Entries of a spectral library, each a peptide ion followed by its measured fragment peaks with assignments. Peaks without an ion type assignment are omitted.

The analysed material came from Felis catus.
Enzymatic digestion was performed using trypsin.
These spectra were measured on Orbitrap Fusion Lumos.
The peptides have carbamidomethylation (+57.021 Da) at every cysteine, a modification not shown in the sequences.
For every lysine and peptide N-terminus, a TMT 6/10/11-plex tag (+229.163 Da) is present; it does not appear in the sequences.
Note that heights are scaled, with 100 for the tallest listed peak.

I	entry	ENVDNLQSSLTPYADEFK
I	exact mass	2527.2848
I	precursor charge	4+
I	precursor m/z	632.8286
#Product m/z, RelativeIntensity, assignment
101.070, 7, imm Q
102.055, 8, imm E
120.080, 30, imm F
136.075, 15, imm Y
173.128, 5, internal SL-CO
187.071, 5, internal AD
199.107, 5, internal TP
201.123, 5, internal SL
215.138, 8, internal LT
217.081, 9, internal DE-CO
230.077, 5, internal DN
230.169, 23, cleaved tag
233.128, 25, internal PY-CO
245.076, 10, internal DE
261.122, 16, internal PY
332.159, 11, internal PYA
376.274, 86, y(1)
389.202, 6, internal SSLT
447.186, 18, internal PYAD
473.254, 25, b(2)
523.342, 74, y(2)
544.328, 8, a(3)
549.785, 5, y(7)(2+)
572.322, 24, b(3)
576.229, 7, internal PYADE
600.303, 5, y(8)(2+)
652.384, 25, y(3)
687.348, 47, b(4)
749.398, 5, y(4)-H2O
767.409, 30, y(4)
801.390, 100, b(5)
838.447, 26, y(5)
886.478, 8, a(6)
914.473, 32, b(6)
1001.508, 9, y(6)
1042.529, 12, b(7)
1098.561, 28, y(7)
1198.576, 7, b(9)-H2O
1329.673, 4, b(10)
$$$$
Assignment confidence: 99%